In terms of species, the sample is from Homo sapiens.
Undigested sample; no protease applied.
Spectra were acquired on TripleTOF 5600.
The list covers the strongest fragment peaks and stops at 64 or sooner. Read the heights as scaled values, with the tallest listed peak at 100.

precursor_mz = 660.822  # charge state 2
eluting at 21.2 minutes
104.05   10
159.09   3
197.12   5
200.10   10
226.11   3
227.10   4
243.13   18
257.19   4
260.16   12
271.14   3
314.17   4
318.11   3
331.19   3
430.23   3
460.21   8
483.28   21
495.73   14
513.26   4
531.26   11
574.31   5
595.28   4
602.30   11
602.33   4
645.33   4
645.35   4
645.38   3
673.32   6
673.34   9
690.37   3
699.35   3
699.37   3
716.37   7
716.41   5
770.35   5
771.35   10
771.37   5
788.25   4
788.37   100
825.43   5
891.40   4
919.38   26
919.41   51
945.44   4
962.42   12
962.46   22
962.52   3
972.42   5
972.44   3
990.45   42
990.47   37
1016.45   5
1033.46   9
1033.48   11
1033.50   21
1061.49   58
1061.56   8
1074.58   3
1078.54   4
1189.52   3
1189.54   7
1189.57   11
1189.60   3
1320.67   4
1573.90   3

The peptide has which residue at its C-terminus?
Residue: leucine or isoleucine (L/I).

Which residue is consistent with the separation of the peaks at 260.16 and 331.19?
The observed gap, 71.03, agrees with the residue mass of alanine (A), 71.04.

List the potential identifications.
RSWTAADMAAQI, probability 99%

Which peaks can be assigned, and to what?
104.05 -> Imm-M; 159.09 -> Imm-W; 200.10 -> int AQ; 227.10 -> b2-17; 243.13 -> y2-17; 260.16 -> y2; 271.14 -> int AAQ; 314.17 -> y3-17; 318.11 -> int ADM; 331.19 -> y3; 430.23 -> b3; 460.21 -> b8^2; 495.73 -> b9^2; 513.26 -> b4-18; 531.26 -> b4; 574.31 -> a5; 595.28 -> b11^2; 602.30 -> b5; 645.35 -> a6; 673.34 -> b6; 770.35 -> b7-18; 771.35 -> b7-17; 788.37 -> b7; 891.40 -> y9; 919.41 -> b8; 962.46 -> a9; 972.44 -> b9-18; 990.45 -> b9; 1033.48 -> a10; 1061.49 -> b10; 1189.54 -> b11

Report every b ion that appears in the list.
b3, b4, b5, b6, b7, b8, b9, b10 and b11.

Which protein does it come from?
HLA class I histocompatibility antigen, A alpha chain (HLA-A, P04439), residues 155 to 166 (shared; other genes: 1).